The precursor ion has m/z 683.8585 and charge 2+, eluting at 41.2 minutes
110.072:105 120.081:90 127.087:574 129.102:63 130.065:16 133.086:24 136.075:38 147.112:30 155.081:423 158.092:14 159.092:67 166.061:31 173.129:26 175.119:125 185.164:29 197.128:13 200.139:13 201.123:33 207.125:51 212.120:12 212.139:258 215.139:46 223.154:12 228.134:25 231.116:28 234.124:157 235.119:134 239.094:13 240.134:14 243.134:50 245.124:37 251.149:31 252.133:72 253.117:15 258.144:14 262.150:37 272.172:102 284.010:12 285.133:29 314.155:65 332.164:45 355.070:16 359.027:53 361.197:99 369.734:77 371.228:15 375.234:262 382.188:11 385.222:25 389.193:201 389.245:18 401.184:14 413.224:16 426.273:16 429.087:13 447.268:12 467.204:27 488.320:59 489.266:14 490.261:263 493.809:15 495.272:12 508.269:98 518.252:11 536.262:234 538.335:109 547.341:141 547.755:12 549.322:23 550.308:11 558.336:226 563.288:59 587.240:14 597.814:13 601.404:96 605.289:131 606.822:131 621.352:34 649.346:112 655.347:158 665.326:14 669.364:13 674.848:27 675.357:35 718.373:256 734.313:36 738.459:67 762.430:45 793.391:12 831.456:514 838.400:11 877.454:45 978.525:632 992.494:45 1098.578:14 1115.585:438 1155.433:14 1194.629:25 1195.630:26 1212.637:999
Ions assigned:
* 1212.637 = y10
* 978.525 = y8
* 127.087 = a2
* 831.456 = y7
* 1115.585 = y9
* 155.081 = b2
* 490.261 = y4
* 375.234 = y3
* 718.373 = y6
* 536.262 = b5
* 389.193 = b4
* 655.347 = y11^2+
* 234.124 = b3-H2O
* 235.119 = internal PH
* 605.289 = y5
* 606.822 = y10^2+
* 175.119 = y1
* 649.346 = b6
* 110.072 = imm(H)
* 361.197 = a4
* 508.269 = a5
* 120.081 = imm(F)
* 252.133 = b3
* 207.125 = internal PH-CO
* 762.430 = b7
* 877.454 = b8
* 245.124 = y2-NH3
* 262.150 = y2
* 621.352 = a6
* 201.123 = internal IS
* 285.133 = internal HF
* 674.848 = precursor-H2O^2+
* 1195.630 = y10-H2O isotope
* 173.129 = internal IS-CO
* 1194.629 = y10-H2O
* 158.092 = y1-NH3
* 597.814 = y10-H2O^2+
* 495.272 = internal PHFI
* 382.188 = internal PHF
* 518.252 = b5-H2O
Assignment: GPPHFILDDISR
Posterior probability: 0.99
Precursor error: -1.2 ppm | Matched intensity: 74% | Stretches of unproven order: none

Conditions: The sample was prepared from Homo sapiens. Fragmented using HCD.